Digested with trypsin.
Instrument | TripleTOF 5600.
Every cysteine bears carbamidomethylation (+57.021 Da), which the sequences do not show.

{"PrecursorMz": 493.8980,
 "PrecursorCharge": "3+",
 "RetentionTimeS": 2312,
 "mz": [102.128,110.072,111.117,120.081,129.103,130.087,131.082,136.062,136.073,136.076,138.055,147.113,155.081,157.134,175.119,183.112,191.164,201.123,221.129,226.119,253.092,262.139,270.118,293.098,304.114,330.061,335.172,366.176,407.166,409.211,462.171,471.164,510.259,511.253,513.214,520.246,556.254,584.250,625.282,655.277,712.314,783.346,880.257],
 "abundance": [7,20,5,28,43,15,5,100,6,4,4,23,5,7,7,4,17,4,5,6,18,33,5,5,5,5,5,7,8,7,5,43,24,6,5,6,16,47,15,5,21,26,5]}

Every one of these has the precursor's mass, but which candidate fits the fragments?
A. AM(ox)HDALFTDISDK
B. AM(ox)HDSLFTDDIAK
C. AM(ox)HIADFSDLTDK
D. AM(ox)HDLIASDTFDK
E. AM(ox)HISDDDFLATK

D, i.e. AM(ox)HDLIASDTFDK. Matched b and y ions by option: 4 for A, 2 for B, 3 for C, 9 for D and 2 for E.

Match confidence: 0.99
Peaks accounted for: b5 (584.250), b4 (471.164), y1-H2O (129.103), y2 (262.139), imm F (120.081), y7 (783.346), y4 (510.259), y1 (147.113), y6 (712.314), imm H (110.072), int(HD) (253.092), a5 (556.254), y1-NH3 (130.087), y5 (625.282), b4-CH4SO (407.166), int(HDL) (366.176), y3 (409.211), int(SDT) (304.114), int(M(ox)HDL) (513.214), b2-CH4SO (155.081)